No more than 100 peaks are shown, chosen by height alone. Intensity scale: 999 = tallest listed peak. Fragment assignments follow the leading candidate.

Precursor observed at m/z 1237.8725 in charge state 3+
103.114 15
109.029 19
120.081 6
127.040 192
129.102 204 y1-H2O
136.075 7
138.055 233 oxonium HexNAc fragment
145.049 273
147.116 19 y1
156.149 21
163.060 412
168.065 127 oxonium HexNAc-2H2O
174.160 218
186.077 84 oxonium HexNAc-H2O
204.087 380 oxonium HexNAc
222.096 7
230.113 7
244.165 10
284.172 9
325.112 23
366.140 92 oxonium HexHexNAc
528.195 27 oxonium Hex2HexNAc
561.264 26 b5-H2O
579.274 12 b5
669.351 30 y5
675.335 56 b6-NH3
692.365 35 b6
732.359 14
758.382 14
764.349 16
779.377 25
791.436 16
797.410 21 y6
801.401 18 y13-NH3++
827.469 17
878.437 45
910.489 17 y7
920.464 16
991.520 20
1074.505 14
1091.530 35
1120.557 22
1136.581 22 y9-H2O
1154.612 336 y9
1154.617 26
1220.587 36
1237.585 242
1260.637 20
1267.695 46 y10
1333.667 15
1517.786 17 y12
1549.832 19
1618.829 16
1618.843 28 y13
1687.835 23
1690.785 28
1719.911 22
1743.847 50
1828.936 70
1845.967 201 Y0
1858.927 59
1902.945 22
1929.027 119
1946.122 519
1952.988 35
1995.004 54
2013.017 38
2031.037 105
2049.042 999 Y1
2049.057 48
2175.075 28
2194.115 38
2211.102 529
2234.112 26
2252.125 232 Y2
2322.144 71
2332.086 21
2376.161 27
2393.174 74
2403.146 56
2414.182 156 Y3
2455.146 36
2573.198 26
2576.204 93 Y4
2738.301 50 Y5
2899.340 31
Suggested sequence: LN[Glycan:HexNAc2Hex9]TSYIPFLQHTFHK at M+1 [0.90]
PTMs: an N-glycan of composition HexNAc2Hex9 on N2
Chemical formula: C158H244N24O77
Calculated mass: 3709.5915 Da
Share of listed intensity explained: 47%
Backbone bonds with an ion: 8 of 14
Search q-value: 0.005
Measured neutral mass: 3710.596 Da (M+1 peak)
Order taken from the database: L1-N2, S4-Y5, P7-F8, H11-H14

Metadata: The digesting enzyme was trypsin.